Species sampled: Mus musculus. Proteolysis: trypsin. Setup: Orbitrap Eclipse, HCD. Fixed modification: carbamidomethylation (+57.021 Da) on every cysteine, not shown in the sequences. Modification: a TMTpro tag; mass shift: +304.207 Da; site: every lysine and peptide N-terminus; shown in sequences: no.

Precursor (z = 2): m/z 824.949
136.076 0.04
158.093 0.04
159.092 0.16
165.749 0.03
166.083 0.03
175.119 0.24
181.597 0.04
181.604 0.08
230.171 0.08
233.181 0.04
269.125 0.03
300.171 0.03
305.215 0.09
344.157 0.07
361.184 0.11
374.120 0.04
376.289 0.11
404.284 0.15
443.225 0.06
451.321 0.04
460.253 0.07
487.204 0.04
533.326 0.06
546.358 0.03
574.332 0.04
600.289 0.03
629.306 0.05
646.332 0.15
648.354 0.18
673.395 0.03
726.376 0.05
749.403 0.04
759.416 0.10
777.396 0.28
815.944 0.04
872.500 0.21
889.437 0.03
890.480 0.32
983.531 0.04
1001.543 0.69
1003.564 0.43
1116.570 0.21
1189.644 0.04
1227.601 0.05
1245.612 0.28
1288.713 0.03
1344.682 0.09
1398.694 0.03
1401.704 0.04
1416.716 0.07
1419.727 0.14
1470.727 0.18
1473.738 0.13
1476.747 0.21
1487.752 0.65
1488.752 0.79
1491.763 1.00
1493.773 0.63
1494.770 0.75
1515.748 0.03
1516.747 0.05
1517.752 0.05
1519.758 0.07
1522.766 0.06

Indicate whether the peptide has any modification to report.
No, there is none to report.

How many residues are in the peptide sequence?
11 residues in total.

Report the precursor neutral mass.
The expression (m/z − 1.00728) × 2 evaluates to 1647.883 Da.

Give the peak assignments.
175.119 → y1+
361.184 → y3+
460.253 → y4+
646.332 → y5+
759.416 → y6+
872.500 → y7+
1001.543 → y8+
1116.570 → y9+
1245.612 → y10+
404.284 → b1+
533.326 → b2+
648.354 → b3+
777.396 → b4+
890.480 → b5+
1003.564 → b6+
1189.644 → b7+
1288.713 → b8+
158.093 → y1-NH3+
344.157 → y3-NH3+
443.225 → y4-NH3+
629.306 → y5-NH3+
983.531 → y8-H2O+
1227.601 → y10-H2O+
376.289 → a1+
749.403 → a4+
815.944 → precursor-H2O++
300.171 → int LW
374.120 → int EDE
487.204 → int EDEI
159.092 → imm W
305.215 → intact tag

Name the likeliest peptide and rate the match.
1) VEDEILWVGER	99%

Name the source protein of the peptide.
Spectrin beta chain, non-erythrocytic 1 (Sptbn1, Q62261), residues 1494 to 1504.